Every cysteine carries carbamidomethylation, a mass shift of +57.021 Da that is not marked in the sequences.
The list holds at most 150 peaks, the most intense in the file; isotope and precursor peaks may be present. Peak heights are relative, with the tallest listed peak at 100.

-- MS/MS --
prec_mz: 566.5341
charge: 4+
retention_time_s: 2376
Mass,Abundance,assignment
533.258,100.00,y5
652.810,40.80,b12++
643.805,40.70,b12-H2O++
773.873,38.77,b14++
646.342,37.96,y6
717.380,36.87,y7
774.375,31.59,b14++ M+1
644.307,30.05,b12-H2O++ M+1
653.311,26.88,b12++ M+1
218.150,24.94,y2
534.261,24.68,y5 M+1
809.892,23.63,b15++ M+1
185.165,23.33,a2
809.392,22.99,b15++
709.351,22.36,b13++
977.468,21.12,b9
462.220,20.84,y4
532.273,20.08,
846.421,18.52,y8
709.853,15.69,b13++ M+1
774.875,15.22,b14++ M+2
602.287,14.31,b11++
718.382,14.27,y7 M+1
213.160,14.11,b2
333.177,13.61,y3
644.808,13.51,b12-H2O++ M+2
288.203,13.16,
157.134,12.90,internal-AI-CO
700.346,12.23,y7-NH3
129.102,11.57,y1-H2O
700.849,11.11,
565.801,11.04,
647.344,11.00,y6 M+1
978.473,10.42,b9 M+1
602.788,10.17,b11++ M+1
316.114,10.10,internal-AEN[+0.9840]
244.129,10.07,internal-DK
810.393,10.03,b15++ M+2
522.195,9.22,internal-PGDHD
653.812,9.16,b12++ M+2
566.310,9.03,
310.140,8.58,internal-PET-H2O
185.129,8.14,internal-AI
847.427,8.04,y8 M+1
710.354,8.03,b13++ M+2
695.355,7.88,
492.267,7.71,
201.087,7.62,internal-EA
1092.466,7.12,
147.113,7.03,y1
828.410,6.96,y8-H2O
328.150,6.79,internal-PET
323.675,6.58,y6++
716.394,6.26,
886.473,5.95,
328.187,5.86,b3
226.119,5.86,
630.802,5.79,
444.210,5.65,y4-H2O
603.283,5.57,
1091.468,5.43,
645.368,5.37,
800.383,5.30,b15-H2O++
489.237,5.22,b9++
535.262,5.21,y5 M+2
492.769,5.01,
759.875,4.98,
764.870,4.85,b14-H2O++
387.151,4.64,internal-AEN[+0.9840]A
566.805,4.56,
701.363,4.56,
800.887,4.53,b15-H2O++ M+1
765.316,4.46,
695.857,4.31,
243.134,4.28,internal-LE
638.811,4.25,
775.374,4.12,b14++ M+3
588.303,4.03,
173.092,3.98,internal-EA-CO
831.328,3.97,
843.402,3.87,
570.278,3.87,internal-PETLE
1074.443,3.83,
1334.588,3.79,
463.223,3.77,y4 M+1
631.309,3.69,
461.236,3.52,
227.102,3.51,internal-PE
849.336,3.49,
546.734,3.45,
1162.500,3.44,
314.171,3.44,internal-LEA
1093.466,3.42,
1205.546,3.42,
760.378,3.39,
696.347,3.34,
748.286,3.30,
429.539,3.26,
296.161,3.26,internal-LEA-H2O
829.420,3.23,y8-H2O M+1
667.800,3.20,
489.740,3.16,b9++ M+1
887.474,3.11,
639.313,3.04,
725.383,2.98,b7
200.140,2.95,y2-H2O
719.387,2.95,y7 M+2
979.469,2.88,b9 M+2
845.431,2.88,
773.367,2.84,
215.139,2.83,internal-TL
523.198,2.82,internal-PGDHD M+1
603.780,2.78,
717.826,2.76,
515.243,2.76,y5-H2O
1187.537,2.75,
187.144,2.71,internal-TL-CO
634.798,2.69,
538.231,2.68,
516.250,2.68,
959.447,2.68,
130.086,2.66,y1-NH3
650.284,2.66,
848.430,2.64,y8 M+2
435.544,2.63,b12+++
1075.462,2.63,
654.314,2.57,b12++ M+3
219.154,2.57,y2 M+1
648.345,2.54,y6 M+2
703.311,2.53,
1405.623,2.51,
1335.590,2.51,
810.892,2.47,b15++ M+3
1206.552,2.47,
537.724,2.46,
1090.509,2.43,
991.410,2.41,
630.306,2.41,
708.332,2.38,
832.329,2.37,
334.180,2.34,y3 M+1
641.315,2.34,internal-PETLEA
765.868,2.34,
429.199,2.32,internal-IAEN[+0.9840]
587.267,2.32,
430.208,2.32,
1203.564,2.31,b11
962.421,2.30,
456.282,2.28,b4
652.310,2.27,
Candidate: IVDKPGDHDPETLEAIAEN[+0.9840]AK
Certainty: 99%
Could also be: none
Elemental formula: C97H155N25O37 | Explained intensity: 77% | Bonds covered: 15 of 20 | Order taken from the database: I1-V2, P5-D7, H8-D9, P10-E11

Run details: The analysed material came from Homo sapiens. Digestion protease: trypsin. Ions fragmented via HCD.